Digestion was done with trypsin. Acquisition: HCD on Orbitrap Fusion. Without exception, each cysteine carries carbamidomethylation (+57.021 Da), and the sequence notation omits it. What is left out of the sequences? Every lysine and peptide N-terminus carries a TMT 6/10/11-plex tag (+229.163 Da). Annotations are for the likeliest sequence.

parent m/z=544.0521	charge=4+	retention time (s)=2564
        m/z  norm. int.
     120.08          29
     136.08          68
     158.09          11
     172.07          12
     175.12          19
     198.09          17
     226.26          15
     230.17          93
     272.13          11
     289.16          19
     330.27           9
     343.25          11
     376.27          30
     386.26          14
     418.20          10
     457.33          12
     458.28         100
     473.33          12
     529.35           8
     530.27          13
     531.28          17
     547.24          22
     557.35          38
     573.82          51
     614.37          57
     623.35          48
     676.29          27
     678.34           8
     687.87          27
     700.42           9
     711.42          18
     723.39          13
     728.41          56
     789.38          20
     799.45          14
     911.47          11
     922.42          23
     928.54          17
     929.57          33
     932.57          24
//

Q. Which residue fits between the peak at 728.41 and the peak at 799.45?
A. The observed gap, 71.04, agrees with the residue mass of alanine (A), 71.04.

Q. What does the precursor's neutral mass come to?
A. Result 2172.179 Da; calc: (m/z − 1.00728) × 4.

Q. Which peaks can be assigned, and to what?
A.
  175.12 y1 +R
  289.16 y2 +N
  418.20 y3 +E
  547.24 y4 +E
  676.29 y5 +E
  789.38 y6 +L
  573.82 y7(2+) +K
  623.35 y8(2+) +V
  687.87 y9(2+) +E
  723.39 y10(2+) +A
  343.25 b1 +L
  458.28 b2 +D
  557.35 b3 +V
  614.37 b4 +G
  728.41 b5 +N
  799.45 b6 +A
  158.09 y1-NH3
  272.13 y2-NH3
  911.47 b7-NH3
  529.35 a3
  172.07 internal-GN
  457.33 internal-VK
  230.17 whole tag

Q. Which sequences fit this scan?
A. LDVGNAEVKLEEENR
Estimated confidence: 99%
Not ruled out: none